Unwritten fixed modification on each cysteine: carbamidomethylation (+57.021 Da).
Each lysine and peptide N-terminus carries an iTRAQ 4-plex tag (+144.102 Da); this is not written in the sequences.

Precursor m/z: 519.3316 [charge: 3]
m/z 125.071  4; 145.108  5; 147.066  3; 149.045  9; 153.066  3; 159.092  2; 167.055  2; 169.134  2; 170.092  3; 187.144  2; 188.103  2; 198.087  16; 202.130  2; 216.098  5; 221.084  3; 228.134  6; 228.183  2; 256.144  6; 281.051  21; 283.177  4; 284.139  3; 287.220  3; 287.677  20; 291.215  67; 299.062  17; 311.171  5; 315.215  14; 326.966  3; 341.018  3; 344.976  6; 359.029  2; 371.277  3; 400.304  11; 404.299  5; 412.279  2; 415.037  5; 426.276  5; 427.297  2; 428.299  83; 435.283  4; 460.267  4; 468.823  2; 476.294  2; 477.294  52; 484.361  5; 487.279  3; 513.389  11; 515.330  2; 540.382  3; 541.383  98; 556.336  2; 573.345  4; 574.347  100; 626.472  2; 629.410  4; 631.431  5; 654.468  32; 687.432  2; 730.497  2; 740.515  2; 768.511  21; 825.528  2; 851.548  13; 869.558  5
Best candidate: GLLIINTLPWK
Certainty: 99%
Theoretical neutral mass: 1554.9741 Da
Precursor mass error: -0.7 ppm
Bonds covered: 10 of 10
Species: Mus musculus
Order taken from the database: none
What each peak is:
145.108	whole tag
159.092	imm(W)
188.103	internal-NT-CO
198.087	internal-NT-H2O
202.130	b1
216.098	internal-NT
228.134	internal-IN
256.144	internal-PW-CO
284.139	internal-PW
287.220	a2
287.677	y3²⁺
291.215	y1
315.215	b2
400.304	a3
428.299	b3
460.267	y2-NH3
477.294	y2
513.389	a4
541.383	b4
556.336	y8-NH3²⁺
574.347	y3
626.472	a5
654.468	b5
687.432	y4
740.515	a6
768.511	b6
851.548	b7-H2O
869.558	b7

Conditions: Material from Mus musculus was analysed. Sample details: material: sperm; itraq mix: Cmtm4 knockout and wild type. The proteins underwent trypsin digestion. Instrument: Q Exactive.